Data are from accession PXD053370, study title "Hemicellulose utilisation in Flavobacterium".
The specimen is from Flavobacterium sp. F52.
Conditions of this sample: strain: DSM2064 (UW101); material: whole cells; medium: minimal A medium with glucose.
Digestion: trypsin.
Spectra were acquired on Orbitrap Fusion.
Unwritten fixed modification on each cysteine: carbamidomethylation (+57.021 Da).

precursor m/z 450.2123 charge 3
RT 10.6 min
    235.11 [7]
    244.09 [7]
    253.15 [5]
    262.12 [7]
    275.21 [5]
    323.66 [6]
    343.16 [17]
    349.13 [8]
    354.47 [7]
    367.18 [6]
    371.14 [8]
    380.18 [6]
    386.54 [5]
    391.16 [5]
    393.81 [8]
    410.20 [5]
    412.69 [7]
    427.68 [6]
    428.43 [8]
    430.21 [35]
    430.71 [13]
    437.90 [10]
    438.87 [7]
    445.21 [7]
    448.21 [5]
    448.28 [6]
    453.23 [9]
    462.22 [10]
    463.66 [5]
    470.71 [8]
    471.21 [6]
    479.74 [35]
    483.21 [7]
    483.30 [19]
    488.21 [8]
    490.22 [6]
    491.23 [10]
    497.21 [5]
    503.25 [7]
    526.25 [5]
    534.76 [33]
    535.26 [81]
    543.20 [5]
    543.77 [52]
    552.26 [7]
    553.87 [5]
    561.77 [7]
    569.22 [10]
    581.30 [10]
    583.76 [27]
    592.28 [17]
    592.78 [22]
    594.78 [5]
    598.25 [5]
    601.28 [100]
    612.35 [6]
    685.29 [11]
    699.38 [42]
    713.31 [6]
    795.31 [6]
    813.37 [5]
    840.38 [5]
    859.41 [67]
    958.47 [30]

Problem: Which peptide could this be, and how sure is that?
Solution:
1) FDQVCSEAHKK: 99%

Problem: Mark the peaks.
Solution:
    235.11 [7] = ?
    244.09 [7] = DQ internal
    253.15 [5] = ?
    262.12 [7] = ?
    275.21 [5] = y2
    323.66 [6] = ?
    343.16 [17] = ?
    349.13 [8] = ?
    354.47 [7] = ?
    367.18 [6] = ?
    371.14 [8] = ?
    380.18 [6] = ?
    386.54 [5] = ?
    391.16 [5] = b3
    393.81 [8] = ?
    410.20 [5] = ?
    412.69 [7] = ?
    427.68 [6] = ?
    428.43 [8] = ?
    430.21 [35] = y7(2+)
    430.71 [13] = ?
    437.90 [10] = ?
    438.87 [7] = ?
    445.21 [7] = ?
    448.21 [5] = ?
    448.28 [6] = ?
    453.23 [9] = ?
    462.22 [10] = ?
    463.66 [5] = ?
    470.71 [8] = ?
    471.21 [6] = ?
    479.74 [35] = y8(2+)
    483.21 [7] = ?
    483.30 [19] = y4
    488.21 [8] = ?
    490.22 [6] = b4
    491.23 [10] = ?
    497.21 [5] = ?
    503.25 [7] = ?
    526.25 [5] = ?
    534.76 [33] = y9-H2O(2+)
    535.26 [81] = y9-NH3(2+)
    543.20 [5] = ?
    543.77 [52] = y9(2+)
    552.26 [7] = ?
    553.87 [5] = ?
    561.77 [7] = ?
    569.22 [10] = ?
    581.30 [10] = ?
    583.76 [27] = ?
    592.28 [17] = y10-H2O(2+)
    592.78 [22] = y10-H2O(2+) isotope
    594.78 [5] = ?
    598.25 [5] = ?
    601.28 [100] = y10(2+)
    612.35 [6] = y5
    685.29 [11] = ?
    699.38 [42] = y6
    713.31 [6] = ?
    795.31 [6] = ?
    813.37 [5] = ?
    840.38 [5] = ?
    859.41 [67] = y7
    958.47 [30] = y8

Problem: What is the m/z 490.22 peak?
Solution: The peak at m/z 490.22 is assigned to b4, which represents the first 4 residues (FDQV), charge 1+.

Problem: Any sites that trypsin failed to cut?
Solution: 1 skipped, after K10.

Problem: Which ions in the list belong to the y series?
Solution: y2, y4, y5, y6, y7, y8, y9 and y10.

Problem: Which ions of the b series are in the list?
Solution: b3 and b4.